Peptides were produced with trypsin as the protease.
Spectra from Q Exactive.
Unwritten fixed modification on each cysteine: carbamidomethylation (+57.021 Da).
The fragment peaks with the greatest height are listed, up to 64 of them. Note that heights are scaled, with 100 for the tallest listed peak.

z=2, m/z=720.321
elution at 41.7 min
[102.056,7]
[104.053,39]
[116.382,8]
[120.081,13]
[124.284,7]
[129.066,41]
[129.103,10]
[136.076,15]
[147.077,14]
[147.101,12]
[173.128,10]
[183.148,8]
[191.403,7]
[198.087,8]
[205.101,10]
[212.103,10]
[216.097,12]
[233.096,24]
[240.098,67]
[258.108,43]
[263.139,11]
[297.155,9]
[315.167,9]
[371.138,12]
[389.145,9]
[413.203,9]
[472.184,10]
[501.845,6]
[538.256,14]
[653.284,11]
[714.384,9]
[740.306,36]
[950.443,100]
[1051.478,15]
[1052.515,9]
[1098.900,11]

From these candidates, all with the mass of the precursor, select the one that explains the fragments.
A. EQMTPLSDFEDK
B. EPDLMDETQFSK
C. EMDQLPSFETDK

EQMTPLSDFEDK (A). The b and y ions that match come to 7 for A, 0 for B and 0 for C.

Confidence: confident, 99%
Matched peaks: 102.06 a1 | 104.05 immonium M | 120.08 immonium F | 129.10 y1-18 | 205.10 int MT-28 | 233.10 int MT | 240.10 b2-18 | 258.11 b2 | 371.14 b3-18 | 389.15 b3 | 413.20 int PLSD | 472.18 b4-18 | 538.26 y4 | 653.28 y5 | 740.31 y6 | 950.44 y8 | 1051.48 y9